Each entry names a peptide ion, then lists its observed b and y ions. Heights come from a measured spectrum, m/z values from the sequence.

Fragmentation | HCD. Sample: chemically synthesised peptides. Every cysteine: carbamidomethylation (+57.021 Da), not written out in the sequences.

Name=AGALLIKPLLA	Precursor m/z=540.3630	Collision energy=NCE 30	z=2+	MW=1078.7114
m/z (Th)             RelativeIntensity    Ion
129.07               140                  b2
200.10               710                  b3
203.14               260                  y2
313.19               660                  b4
413.28               840                  y4
426.27               580                  b5
539.36               220                  b6
541.37               580                  y5
654.45               1000                 y6
767.54               820                  y7
877.59               430                  b9
880.62               190                  y8

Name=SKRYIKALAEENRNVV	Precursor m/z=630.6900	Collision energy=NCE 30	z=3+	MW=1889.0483
m/z (Th)             RelativeIntensity    Ion
118.09               87                   y1
388.74               478                  b6 2+
424.26               696                  b7 2+
480.80               1000                 b8 2+
487.30               87                   y4
516.32               739                  b9 2+
580.84               304                  b10 2+
601.34               304                  y5
621.84               87                   y11 2+
645.36               174                  b11 2+
648.38               217                  b5
730.38               391                  y6
776.48               304                  b6
780.44               87                   b13 2+
837.46               435                  b14 2+
837.97               348                  y14 2+
847.51               261                  b7
859.43               826                  y7
886.99               217                  b15 2+
930.46               1000                 y8
1043.55              304                  y9
1114.59              174                  y10

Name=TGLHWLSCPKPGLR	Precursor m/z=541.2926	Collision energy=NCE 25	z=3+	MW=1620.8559
m/z (Th)             RelativeIntensity    Ion
159.08               40                   b2
175.12               60                   y1
221.64               30                   y4 2+
272.16               30                   b3
288.20               20                   y2
334.22               110                  y6 2+
409.22               250                  b4
414.23               60                   y7 2+
442.28               590                  y4
457.75               170                  y8 2+
478.23               10                   b8 2+
514.29               340                  y9 2+
570.37               10                   y5
590.80               30                   b10 2+
595.30               120                  b5
607.33               1000                 y10 2+
667.42               200                  y6
675.86               490                  y11 2+
708.38               80                   b6
724.38               10                   b13 2+
732.40               50                   y12 2+
760.91               20                   y13 2+
795.41               70                   b7
827.46               20                   y7
914.49               40                   y8
955.45               140                  b8
1027.57              30                   y9

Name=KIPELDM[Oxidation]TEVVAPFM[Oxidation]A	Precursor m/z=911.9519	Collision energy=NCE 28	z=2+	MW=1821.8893
m/z (Th)             RelativeIntensity    Ion
237.09               300                  y2
242.19               20                   b2
384.16               90                   y3
481.21               1000                 y4
552.25               290                  y5
586.80               20                   b10 2+
636.33               20                   b11 2+
651.32               20                   y6
671.85               20                   b12 2+
696.39               10                   b6
720.38               10                   b13 2+
1073.52              30                   b9
1172.59              60                   b10
1271.66              130                  b11
1342.69              290                  b12
1586.81              10                   b14